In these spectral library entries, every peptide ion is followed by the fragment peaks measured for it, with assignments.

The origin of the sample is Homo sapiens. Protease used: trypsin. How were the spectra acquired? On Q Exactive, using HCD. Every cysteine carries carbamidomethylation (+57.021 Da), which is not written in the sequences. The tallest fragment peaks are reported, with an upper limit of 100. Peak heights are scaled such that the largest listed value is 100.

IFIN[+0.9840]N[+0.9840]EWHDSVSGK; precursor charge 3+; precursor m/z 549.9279
128.0711(11)
129.1028(32) <y1-H2O>
130.0658(7)
130.0867(15) <y1-NH3>
132.0811(4)
136.0762(18)
141.1027(6)
143.1183(9)
147.1133(21) <y1>
156.0773(4)
157.0974(3)
158.0928(6)
159.0917(18) <immonium W>
169.0977(7)
169.1341(7)
170.0603(3)
171.0770(4)
173.1287(8)
175.1195(43)
183.1135(4)
185.0928(3)
186.1240(5) <y2-H2O>
187.0875(4)
187.1084(5) <y2-NH3>
189.0874(3)
201.1237(6) <int IN[+0.9840]-CO>
204.1352(19) <y2>
215.1394(9)
217.0823(4)
217.1374(3)
228.1351(3)
229.1179(6) <int IN[+0.9840]>
230.0775(3)
231.0613(5) <int N[+0.9840]N[+0.9840]>
233.1655(100) <a2>
243.1338(4)
246.1246(7)
246.1808(5)
253.0939(4) <int HD>
261.1606(29) <b2>
274.1208(6)
288.2030(3)
290.1465(17)
291.1679(29) <y3>
324.1458(5) <int WH>
359.1205(4)
360.1035(9) <int N[+0.9840]N[+0.9840]E>
365.1817(5) <y7 2+>
371.1704(3)
390.2356(7) <y4>
414.2144(4)
416.7152(3)
418.2410(3)
441.7432(3)
449.7072(4) <y8-NH3 2+>
458.2202(11) <y8 2+>
477.2689(23) <y5>
493.2966(6)
513.7358(6) <y9-H2O 2+>
514.7775(3)
522.2367(3)
522.7418(7) <y9 2+>
546.2870(4)
558.2959(34)
580.2540(20) <y10 2+>
592.2952(43) <y6>
606.3287(5)
614.8391(7)
628.7659(8) <y11-H2O 2+>
629.2615(9) <y11-NH3 2+>
634.8394(3)
637.2720(8)
637.7706(44) <y11 2+>
639.3490(4)
643.3500(17)
683.2450(8)
685.3154(3) <y12-H2O 2+>
693.8192(5)
694.3062(18) <y12 2+>
711.3522(6) <y7-H2O>
729.3530(36) <y7>
751.3894(5)
767.8527(4) <y13 2+>
768.3441(4)
796.3300(4)
798.2817(4)
824.9229(4)
825.4174(5)
826.4364(5)
838.4834(5)
841.4615(7)
898.4097(3) <y8-NH3>
915.4326(16) <y8>
941.4749(3)
942.4595(4)
1044.4817(7) <y9>
1159.5048(9) <y10>
1256.5247(4) <y11-H2O>
1273.5544(3)
1274.5348(18) <y11>
Reliability: 0.99

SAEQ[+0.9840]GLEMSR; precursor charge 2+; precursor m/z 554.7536
129.0662(5)
129.1031(18)
130.0509(7)
130.0868(5)
131.0722(2)
131.0823(100) <a2>
136.0766(7)
141.0664(2) <b2-H2O>
143.1187(26) <int GL-CO>
147.1136(7)
155.0824(4)
156.0775(4)
157.1093(4) <y1-H2O>
158.0932(8) <y1-NH3>
159.0641(2)
159.0774(71) <b2>
169.1344(4)
171.1139(9) <int GL>
173.0932(8) <int AE-CO>
173.1294(6)
175.1198(55) <y1>
181.0620(4)
181.0810(3)
187.0723(10) <int Q[+0.9840]G>
187.1086(4)
193.0978(2)
195.0891(4)
201.0871(11) <int AE>
201.1246(5)
215.1399(6) <int LE-CO>
223.0719(2)
226.0831(6)
241.0827(6)
243.1352(7) <int LE>
244.1668(7)
245.1260(7) <y2-NH3>
262.1522(34) <y2>
270.1084(8) <b3-H2O>
288.1205(9) <b3>
290.1477(6)
298.1053(19)
300.1570(2) <int Q[+0.9840]GL>
312.1808(2)
341.1110(8)
358.1539(2)
361.1831(2)
365.1838(2)
366.1646(7)
376.1673(4) <y3-NH3>
383.1939(33)
393.1932(71) <y3>
401.2057(2)
411.1912(15)
416.2155(2)
429.2004(2) <int EQ[+0.9840]GL>
432.6743(5)
433.1491(4)
434.5569(10)
434.8911(4)
435.2238(4)
451.1620(8)
459.2462(2)
467.2287(5)
478.7957(7)
479.1551(5)
496.2475(2)
504.2237(14) <y4-H2O>
522.2363(99) <y4>
536.1765(2)
536.2504(4)
540.2343(9)
542.2515(2)
542.5847(5)
542.9199(4)
547.9248(5)
548.2560(12)
548.5875(13)
548.9193(7)
574.2944(4)
582.8038(24)
583.3016(26)
588.2942(5)
591.3092(6)
635.3214(38) <y5>
651.3306(19)
692.3427(60) <y6>
708.8443(4)
709.3461(6)
758.3508(14)
775.3773(6)
777.3677(2)
803.3743(36) <y7-H2O>
814.4004(6)
821.3853(98) <y7>
830.4893(2)
831.5020(4)
927.4886(2)
932.4173(28) <y8-H2O>
950.4283(73) <y8>
950.6243(2)
Reliability: 0.99

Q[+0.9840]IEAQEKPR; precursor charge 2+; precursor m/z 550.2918
127.0871(6)
129.0663(10)
129.1026(17)
130.0504(2)
130.0866(1)
131.1183(4)
136.0758(5)
141.0663(1)
147.1131(5)
155.0821(3)
157.1091(1) <y1-H2O>
158.0925(3) <y1-NH3>
170.1176(5)
173.0926(12) <int EA-CO>
175.1193(23) <y1>
179.0490(18)
183.0773(6) <int EA-H2O>
197.1289(42)
200.1040(5) <int AQ>
201.0866(4) <int EA>
201.1243(2)
212.1400(2)
215.1395(100) <a2>
225.1239(25) <b2-H2O>
228.1137(3)
239.0957(4)
240.1339(5) <int EK-H2O>
241.0821(4)
243.1343(23) <b2>
245.0592(10)
246.1245(3)
249.1600(1)
255.1456(6) <y2-NH3>
256.1094(5)
258.1097(5) <int QE>
258.1444(2) <int EK>
259.0941(2)
262.1516(3)
272.0878(3)
272.1722(52) <y2>
274.1194(3)
288.2040(1)
290.0808(3)
300.1204(2)
303.2146(3)
311.1356(7) <int EAQ-H2O>
318.0757(3)
320.1822(5) <y5-H2O 2+>
320.6761(8) <y5-NH3 2+>
326.1714(4)
329.1462(7) <int EAQ>
329.1880(4) <y5 2+>
333.1909(2)
347.2152(3)
354.1665(24) <b3-H2O>
364.7066(21) <y6 2+>
368.1950(1)
372.1776(11) <b3>
386.1385(13)
400.2674(31) <y3>
403.1642(9)
411.7121(4)
419.1220(5)
420.2230(22) <y7-H2O 2+>
425.2039(7) <b4-H2O>
428.1956(3)
429.2307(18) <y7 2+>
437.1346(12)
440.1774(1)
442.2341(1)
443.2153(3) <b4>
458.1907(3) <int EAQE>
485.7733(7) <y8 2+>
493.7556(3)
497.7491(1)
500.7516(1)
511.3002(4) <y4-H2O>
512.2877(2) <y4-NH3>
513.2713(1)
529.3105(46) <y4>
531.2775(25)
532.7769(7)
541.2877(34) <precursor-H2O 2+>
553.2615(1) <b5-H2O>
623.3190(1)
639.3592(5) <y5-H2O>
640.3412(10) <y5-NH3>
657.3684(45) <y5>
682.3085(1) <b6-H2O>
693.3668(1)
711.3802(8) <y6-NH3>
728.4060(71) <y6>
758.4556(1)
821.3881(1)
822.4077(3)
839.4349(12) <y7-H2O>
857.3154(1)
857.4477(92) <y7>
873.4865(3)
944.5220(3)
Reliability: 0.99